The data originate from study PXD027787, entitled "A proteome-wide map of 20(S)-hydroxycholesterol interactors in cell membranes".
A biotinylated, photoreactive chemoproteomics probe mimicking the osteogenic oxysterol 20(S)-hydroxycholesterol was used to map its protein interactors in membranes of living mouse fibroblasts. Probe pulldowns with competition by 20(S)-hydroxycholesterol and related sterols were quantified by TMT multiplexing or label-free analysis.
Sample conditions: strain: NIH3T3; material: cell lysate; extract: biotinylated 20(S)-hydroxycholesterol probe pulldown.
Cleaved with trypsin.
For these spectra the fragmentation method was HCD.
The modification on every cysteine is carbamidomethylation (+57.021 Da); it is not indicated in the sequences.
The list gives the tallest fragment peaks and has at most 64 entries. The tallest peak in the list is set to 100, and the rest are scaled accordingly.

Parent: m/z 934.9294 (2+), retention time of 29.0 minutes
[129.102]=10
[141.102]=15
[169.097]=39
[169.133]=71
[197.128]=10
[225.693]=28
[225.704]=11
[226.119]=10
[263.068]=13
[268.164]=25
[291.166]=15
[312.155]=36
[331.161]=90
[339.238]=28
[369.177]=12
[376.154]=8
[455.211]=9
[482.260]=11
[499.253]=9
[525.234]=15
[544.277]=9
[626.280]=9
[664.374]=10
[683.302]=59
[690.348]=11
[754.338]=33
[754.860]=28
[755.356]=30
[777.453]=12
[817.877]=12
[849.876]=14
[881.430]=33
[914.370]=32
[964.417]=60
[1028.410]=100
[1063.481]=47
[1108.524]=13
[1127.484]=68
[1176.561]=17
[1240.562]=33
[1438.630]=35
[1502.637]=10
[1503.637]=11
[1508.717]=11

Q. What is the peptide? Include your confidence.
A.
- LGPVDM[+15.9949]LVNCAGTSM[+15.9949]SGK (99%)

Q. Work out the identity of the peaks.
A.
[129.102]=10 [y1-H2O]
[141.102]=15 [?]
[169.097]=39 [?]
[169.133]=71 [?]
[197.128]=10 [?]
[225.693]=28 [?]
[225.704]=11 [?]
[226.119]=10 [?]
[263.068]=13 [?]
[268.164]=25 [b3]
[291.166]=15 [y3]
[312.155]=36 [int. PVD]
[331.161]=90 [?]
[339.238]=28 [?]
[369.177]=12 [int. GPVD]
[376.154]=8 [int. DM[+15.9949]L]
[455.211]=9 [?]
[482.260]=11 [b5]
[499.253]=9 [?]
[525.234]=15 [y5]
[544.277]=9 [?]
[626.280]=9 [y6]
[664.374]=10 [?]
[683.302]=59 [y7]
[690.348]=11 [?]
[754.338]=33 [y8]
[754.860]=28 [?]
[755.356]=30 [?]
[777.453]=12 [b8-CH4SO]
[817.877]=12 [y16-CH4SO²⁺]
[849.876]=14 [y16²⁺]
[881.430]=33 [?]
[914.370]=32 [y9]
[964.417]=60 [y10-CH4SO]
[1028.410]=100 [y10]
[1063.481]=47 [y11-CH4SO]
[1108.524]=13 [?]
[1127.484]=68 [y11]
[1176.561]=17 [y12-CH4SO]
[1240.562]=33 [y12]
[1438.630]=35 [y14-CH4SO]
[1502.637]=10 [y14]
[1503.637]=11 [y14+i]
[1508.717]=11 [?]

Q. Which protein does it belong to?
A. 3-ketodihydrosphingosine reductase (Kdsr, Q6GV12), residues 112 to 129.

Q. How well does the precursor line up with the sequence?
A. The error is -1.9 ppm relative to the theoretical m/z of 934.9312.